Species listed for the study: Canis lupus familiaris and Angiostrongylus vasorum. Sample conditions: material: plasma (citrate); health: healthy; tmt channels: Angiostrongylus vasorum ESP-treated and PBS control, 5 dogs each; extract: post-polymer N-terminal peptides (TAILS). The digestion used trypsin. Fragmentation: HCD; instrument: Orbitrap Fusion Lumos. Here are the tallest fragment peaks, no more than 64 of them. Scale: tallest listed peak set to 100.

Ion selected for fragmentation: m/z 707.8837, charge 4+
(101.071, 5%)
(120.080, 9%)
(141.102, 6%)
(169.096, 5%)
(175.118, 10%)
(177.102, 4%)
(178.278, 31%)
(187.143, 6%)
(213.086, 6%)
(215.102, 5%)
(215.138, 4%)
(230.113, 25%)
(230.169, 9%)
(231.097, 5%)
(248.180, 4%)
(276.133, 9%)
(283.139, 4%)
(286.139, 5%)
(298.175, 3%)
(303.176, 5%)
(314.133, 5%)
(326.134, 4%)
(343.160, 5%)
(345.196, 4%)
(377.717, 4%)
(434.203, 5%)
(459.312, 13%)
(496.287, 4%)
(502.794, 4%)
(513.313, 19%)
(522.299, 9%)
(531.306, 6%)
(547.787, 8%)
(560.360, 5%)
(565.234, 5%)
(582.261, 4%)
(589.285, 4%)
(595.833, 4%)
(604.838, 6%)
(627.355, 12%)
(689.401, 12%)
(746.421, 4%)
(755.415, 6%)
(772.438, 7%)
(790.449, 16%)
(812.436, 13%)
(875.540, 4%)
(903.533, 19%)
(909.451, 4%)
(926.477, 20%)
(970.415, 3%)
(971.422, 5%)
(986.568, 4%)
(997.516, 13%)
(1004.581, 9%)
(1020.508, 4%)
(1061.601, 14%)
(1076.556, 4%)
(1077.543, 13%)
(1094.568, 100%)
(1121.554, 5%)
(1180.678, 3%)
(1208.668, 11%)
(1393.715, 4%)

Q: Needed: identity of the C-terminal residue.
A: Arginine, i.e. R.

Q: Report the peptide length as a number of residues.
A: 24 residues.

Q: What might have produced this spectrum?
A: TK(tmt)TETITGFQVDAIPANGQNPIQR (good); else K(tmt)TTETITGFQVDAIPANGQNPIQR (speculative)

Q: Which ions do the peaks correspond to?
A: 101.071 imm(Q), 120.080 imm(F), 141.102 int(PA-CO), 169.096 int(PA), 175.118 y_1, 187.143 int(TI-CO), 213.086 int(TE-H2O), 215.102 int(VD), 215.138 int(TI), 230.169 intact tag, 231.097 int(TE), 276.133 int(FQ), 283.139 int(PAN), 286.139 int(VDA), 303.176 y_2, 343.160 int(QVD), 434.203 int(TGFQ), 459.312 b_2, 496.287 y_4-NH3, 502.794 b_7²⁺, 513.313 y_4, 522.299 b_8-H2O²⁺, 531.306 b_8²⁺, 547.787 y_10²⁺, 560.360 b_3, 582.261 int(PANGQN), 595.833 b_9-H2O²⁺, 604.838 b_9²⁺, 627.355 y_5, 689.401 b_4, 755.415 y_6, 772.438 b_5-H2O, 790.449 b_5, 812.436 y_7, 875.540 a_6, 903.533 b_6, 909.451 y_8-NH3, 926.477 y_8, 986.568 b_7-H2O, 997.516 y_9, 1004.581 b_7, 1061.601 b_8, 1077.543 y_10-NH3, 1094.568 y_10, 1180.678 a_9, 1208.668 b_9, 1393.715 y_13

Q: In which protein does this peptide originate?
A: Fibronectin (FN1, Q28275, Canis lupus), residues 1785 to 1808; number of other genes with the same peptide: 2.

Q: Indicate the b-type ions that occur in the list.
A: b2, b3, b4, b5, b6, b7, b8 and b9.